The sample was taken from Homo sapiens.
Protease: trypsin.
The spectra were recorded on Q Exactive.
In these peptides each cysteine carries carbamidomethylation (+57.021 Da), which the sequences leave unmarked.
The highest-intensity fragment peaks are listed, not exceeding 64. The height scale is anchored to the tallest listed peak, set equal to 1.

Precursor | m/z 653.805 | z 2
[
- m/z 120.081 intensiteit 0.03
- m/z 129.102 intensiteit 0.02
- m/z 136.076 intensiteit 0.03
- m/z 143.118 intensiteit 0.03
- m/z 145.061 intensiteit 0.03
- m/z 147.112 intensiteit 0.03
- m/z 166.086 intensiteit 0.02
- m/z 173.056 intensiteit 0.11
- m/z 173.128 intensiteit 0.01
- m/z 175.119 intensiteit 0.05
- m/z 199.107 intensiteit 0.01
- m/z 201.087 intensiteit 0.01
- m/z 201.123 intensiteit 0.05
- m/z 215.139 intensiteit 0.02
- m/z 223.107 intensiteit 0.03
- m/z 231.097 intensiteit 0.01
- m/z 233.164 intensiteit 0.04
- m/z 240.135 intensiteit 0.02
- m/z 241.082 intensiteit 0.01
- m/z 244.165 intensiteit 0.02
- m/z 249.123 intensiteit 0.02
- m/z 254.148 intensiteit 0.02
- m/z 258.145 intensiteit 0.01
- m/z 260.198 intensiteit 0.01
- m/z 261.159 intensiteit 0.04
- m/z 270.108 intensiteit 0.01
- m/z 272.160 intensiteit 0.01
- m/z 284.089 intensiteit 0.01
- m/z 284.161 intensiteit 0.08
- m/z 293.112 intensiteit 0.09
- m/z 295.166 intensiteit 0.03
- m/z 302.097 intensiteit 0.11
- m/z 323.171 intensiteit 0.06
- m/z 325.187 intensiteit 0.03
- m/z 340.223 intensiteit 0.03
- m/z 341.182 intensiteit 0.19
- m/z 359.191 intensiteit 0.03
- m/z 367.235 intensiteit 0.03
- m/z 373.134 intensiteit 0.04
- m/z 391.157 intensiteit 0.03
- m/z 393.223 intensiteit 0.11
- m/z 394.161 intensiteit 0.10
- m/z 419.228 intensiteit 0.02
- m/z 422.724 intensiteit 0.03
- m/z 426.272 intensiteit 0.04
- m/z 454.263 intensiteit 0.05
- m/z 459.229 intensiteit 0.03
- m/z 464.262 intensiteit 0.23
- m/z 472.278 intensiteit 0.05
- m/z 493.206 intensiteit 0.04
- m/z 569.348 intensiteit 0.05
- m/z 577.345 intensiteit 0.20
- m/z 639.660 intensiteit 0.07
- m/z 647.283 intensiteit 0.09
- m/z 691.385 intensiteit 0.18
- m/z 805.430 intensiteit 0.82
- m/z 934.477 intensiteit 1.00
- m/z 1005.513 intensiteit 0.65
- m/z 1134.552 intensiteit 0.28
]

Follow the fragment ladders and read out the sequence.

Neutral precursor mass: 1305.595 Da, from m/z 653.805 at charge 2+.

The y series is read from the C-terminus and starts from water plus a proton (19.018):
y1 175.119: +156.101 = R
y3 393.223: +218.104 = tentatively A + F, order unknown
y4 464.262: +71.039 = A
y5 577.345: +113.083 = L/I
y6 691.385: +114.040 = N
y7 805.430: +114.045 = N
y8 934.477: +129.047 = E
y9 1005.513: +71.036 = A
y10 1134.552: +129.039 = E
From the last y ion to the whole peptide (MH+): 172.05 = tentatively D + G, order unknown

b series, reading in from the N-terminus, initial value a proton (1.007):
b(n) 173.056: +172.049 = tentatively D + G, order unknown
b(n) 302.097: +129.041 = E
b(n) 373.134: +71.037 = A

Putting the steps together: <172.049>EAENNLA<218.104>R. This is not a full sequence. Each L may be isoleucine.

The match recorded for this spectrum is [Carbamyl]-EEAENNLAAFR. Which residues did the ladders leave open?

[Carbamyl]-E weighs 172.048, for the gap of 172.049.
AF weighs 218.106, for the gap of 218.104.
The whole peptide comes to 1305.595 Da, against 1305.595 measured.

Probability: 0.90
Identified fragments: 120.08 [imm F], 145.06 [a1], 173.06 [b1], 175.12 [y1], 201.09 [int(EA)], 284.09 [b2-H2O], 302.10 [b2], 373.13 [b3], 393.22 [y3], 459.23 [y8-NH3++], 464.26 [y4], 577.35 [y5], 691.39 [y6], 805.43 [y7], 934.48 [y8], 1005.51 [y9], 1134.55 [y10]